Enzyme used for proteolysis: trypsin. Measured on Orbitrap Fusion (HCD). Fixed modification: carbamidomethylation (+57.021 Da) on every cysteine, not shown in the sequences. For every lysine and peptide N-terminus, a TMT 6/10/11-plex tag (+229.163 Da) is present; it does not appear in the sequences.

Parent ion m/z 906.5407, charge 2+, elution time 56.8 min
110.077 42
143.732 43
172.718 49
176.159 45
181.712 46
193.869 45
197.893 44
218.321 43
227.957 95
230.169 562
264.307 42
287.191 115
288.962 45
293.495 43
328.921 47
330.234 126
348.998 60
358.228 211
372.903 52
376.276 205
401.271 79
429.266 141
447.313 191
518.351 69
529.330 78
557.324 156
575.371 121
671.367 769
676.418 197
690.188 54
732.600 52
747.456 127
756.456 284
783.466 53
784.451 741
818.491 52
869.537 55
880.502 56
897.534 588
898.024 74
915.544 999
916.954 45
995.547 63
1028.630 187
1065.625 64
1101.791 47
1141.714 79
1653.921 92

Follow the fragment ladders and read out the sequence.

The neutral mass calculated from the precursor m/z 906.5407 and charge 2+ is 1811.067 Da.

The y-ion series, read from the C-terminus, with a start of 19.018 (water plus a proton):
y1 376.276: +357.258 = K(+229.16)
y2 447.313: +71.037 = A
y3 518.351: +71.038 = A
y4 575.371: +57.020 = G
y5 676.418: +101.047 = T
y6 747.456: +71.038 = A
y7 818.491: +71.035 = A
y8 915.544: +97.053 = P
y9 1028.630: +113.086 = L/I
y10 1141.714: +113.084 = L/I
Spacing between the final y ion and MH+: 670.36 = an open gap

b ladder as read from the N-terminus, with a proton (1.007) as the base:
b1 287.191: +286.184 = G with the terminal +229.16
b2 358.228: +71.037 = A
b3 429.266: +71.038 = A
b4 557.324: +128.058 = Q
b5 671.367: +114.043 = N
b6 784.451: +113.084 = L/I
b7 897.534: +113.083 = L/I
b9 1065.625: +168.091 = a gap (could be A + P, in either order)

The matching peptide is GAAQNIIPAATGAAK; 1811.067 Da is its calculated mass. The steps do not tell L from I, so the letters chosen there are not shown by the ladders.

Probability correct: 0.99
Annotated peaks: cleaved tag = 230.169, b1 = 287.191, a2 = 330.234, b2 = 358.228, y1 = 376.276, a3 = 401.271, b3 = 429.266, y2 = 447.313, y3 = 518.351, a4 = 529.330, b4 = 557.324, y4 = 575.371, b5 = 671.367, y5 = 676.418, y6 = 747.456, a6 = 756.456, b6 = 784.451, y7 = 818.491, a7 = 869.537, b7-NH3 = 880.502, b7 = 897.534, parent-NH3^2 = 898.024, y8 = 915.544, y9 = 1028.630, b9 = 1065.625, y10 = 1141.714